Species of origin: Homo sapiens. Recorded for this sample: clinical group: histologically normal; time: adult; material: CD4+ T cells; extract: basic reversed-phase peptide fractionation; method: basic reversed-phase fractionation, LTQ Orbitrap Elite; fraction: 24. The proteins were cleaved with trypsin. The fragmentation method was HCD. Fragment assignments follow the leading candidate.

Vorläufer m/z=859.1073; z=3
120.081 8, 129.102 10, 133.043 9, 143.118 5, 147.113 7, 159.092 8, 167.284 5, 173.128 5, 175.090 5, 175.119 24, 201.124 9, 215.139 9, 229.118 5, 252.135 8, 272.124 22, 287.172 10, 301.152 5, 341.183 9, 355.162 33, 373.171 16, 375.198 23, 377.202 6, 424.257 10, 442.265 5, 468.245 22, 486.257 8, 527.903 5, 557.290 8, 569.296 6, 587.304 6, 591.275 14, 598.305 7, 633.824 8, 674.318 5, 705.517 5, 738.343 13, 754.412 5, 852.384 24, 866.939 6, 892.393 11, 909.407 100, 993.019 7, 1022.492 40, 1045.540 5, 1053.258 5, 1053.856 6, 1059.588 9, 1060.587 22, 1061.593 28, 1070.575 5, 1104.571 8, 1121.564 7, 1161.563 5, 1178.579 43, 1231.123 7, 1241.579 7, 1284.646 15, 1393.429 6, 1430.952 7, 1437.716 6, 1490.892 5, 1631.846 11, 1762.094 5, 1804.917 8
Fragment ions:
175.119	y1
375.198	y3
591.275	y5
738.343	y6
852.384	y7
909.407	y8
1022.492	y9
1121.564	y10
1178.579	y11
1631.846	y16
1045.540	y20++
272.124	b2
373.171	b3
486.257	b4
587.304	b5
1284.646	b12
993.019	b19++
1161.563	y11-NH3
355.162	b3-H2O
468.245	b4-H2O
569.296	b5-H2O
598.305	b11-H2O++
633.824	b12-H2O++
1437.716	b14-NH3
215.139	internal IT
341.183	internal DKP
120.081	Imm-F
Top candidate: [+43.0058]-DITLTNDKPATAIGVIGNFTDAER
Chance of being right: 0.99
Modifications: carbamylation on the N-terminus; Precursor mass error: +2.9 ppm; Bond coverage: 15 of 23; Taxon: Homo sapiens; Stretches of unproven order: D1-I2, N6-K8, P9-A12, T20-D21, A22-E23